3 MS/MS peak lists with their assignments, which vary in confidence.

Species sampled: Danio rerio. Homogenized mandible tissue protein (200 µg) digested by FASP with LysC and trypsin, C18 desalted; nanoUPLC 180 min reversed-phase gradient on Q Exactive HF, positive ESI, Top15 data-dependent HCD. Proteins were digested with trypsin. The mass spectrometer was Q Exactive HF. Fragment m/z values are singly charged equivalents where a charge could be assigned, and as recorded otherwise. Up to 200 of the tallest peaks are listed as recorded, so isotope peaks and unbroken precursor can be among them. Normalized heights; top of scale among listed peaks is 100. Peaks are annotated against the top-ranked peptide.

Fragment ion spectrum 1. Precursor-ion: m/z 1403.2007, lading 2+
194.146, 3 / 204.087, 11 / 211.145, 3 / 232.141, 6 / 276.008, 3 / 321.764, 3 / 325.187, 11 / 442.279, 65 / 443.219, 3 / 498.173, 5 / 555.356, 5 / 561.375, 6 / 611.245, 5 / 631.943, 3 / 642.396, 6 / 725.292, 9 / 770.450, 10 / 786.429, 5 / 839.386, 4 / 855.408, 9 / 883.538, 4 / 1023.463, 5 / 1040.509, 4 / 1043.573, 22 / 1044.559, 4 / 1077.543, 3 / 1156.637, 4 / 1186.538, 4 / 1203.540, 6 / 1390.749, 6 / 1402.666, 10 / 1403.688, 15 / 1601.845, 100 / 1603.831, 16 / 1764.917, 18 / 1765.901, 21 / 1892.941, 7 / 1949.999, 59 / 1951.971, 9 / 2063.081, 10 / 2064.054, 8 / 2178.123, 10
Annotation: y2 +GR at 232.14, y4 +PI at 442.28, y5 +L at 555.36, y6 +S at 642.40, y7 +Q at 770.45, y8 +L at 883.54, y9 +C[Carbamidomethyl] at 1043.57, y10 +I at 1156.64, y12 +SF at 1390.75, y14 +PN at 1601.85, y15 +Y at 1764.92, y16 +Q at 1892.94, y17 +G at 1950.00, y18 +L at 2063.08, b8 at 855.41, b11 +GQY at 1203.54, b5-NH3 at 498.17, b6-NH3 at 611.25, b7-NH3 at 725.29, b10-NH3 at 1023.46, b11-NH3 at 1186.54, internal-PI at 211.15, internal-NPI at 325.19
Best hit: MDGNPINLGQYPNSFIC[Carbamidomethyl]LQSLPIGR picked at isotope +1
Confidence in the match: 0.99

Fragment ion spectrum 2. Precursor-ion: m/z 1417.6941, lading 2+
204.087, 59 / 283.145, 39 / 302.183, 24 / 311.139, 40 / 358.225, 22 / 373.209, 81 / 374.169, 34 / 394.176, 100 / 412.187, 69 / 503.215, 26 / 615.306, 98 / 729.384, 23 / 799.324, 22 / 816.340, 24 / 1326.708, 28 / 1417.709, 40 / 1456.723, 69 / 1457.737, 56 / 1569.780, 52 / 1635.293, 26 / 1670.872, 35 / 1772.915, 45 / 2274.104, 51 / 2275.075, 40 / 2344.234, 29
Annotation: y3 +PEK at 373.21, y6 +IN[Deamidated]Q at 729.38, y12 at 1456.72, y13 +L at 1569.78, y14 +T at 1670.87, y19 at 2274.10, b2 +YF at 311.14, b3 +T at 412.19, b3-H2O at 394.18, a2 at 283.15, internal-PFE at 374.17, internal-PFEE at 503.22, y12 isotope at 1457.74
Best hit: YFTFPFEETTLEQDLELIN[Deamidated]QPEK picked at isotope +2
Confidence in the match: 0.50
Other candidates: YFTFPFEETTLEQ[Deamidated]DLELINQPEK picked at isotope +2 (0.25); YFTFPFEETTLEQDLELINQ[Deamidated]PEK picked at isotope +2 (0.15)

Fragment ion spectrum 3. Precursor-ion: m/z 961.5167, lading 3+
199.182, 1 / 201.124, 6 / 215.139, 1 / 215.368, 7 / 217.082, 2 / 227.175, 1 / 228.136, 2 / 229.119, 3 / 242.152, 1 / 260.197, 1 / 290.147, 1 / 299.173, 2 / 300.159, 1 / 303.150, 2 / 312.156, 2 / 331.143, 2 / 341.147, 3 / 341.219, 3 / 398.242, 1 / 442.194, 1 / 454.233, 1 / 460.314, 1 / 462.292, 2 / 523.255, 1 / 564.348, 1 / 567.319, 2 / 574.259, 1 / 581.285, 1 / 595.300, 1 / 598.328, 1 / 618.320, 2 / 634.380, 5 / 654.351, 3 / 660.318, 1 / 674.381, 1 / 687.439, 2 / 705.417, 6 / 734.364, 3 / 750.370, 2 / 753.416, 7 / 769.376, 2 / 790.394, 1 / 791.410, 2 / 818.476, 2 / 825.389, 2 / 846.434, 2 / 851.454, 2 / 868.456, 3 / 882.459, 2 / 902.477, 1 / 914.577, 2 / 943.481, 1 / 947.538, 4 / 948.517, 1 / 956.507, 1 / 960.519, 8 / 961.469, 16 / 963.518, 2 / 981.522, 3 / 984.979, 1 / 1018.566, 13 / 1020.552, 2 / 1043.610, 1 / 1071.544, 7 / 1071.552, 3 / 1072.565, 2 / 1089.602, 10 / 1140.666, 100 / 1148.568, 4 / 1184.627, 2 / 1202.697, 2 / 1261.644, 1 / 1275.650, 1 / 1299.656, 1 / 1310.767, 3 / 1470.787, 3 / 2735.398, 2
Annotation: y2 +LK at 260.20, y4 +SL at 460.31, y6 +IN at 687.44, y8 +NL at 914.58, y9 +E at 1043.61, y10 +P at 1140.67, y12 +GI at 1310.77, y13 +C[Carbamidomethyl] at 1470.79, b2 +DI at 229.12, b8 at 769.38, b9 +L at 882.46, b10 +V at 981.52, b14 at 1299.66, b10-H2O at 963.52, a2 at 201.12, internal-LI-CO at 199.18, internal-LI at 227.18, internal-NL at 228.14, internal-GLC[Carbamidomethyl] at 331.14, internal-PEN at 341.15, internal-NLI at 341.22, internal-PN[Deamidated]GAT at 442.19, internal-IPEN at 454.23, internal-PENLI at 567.32
Best hit: DIPN[Deamidated]GATVLVGGFGLC[Carbamidomethyl]GIPENLINSLLK
Confidence in the match: 0.80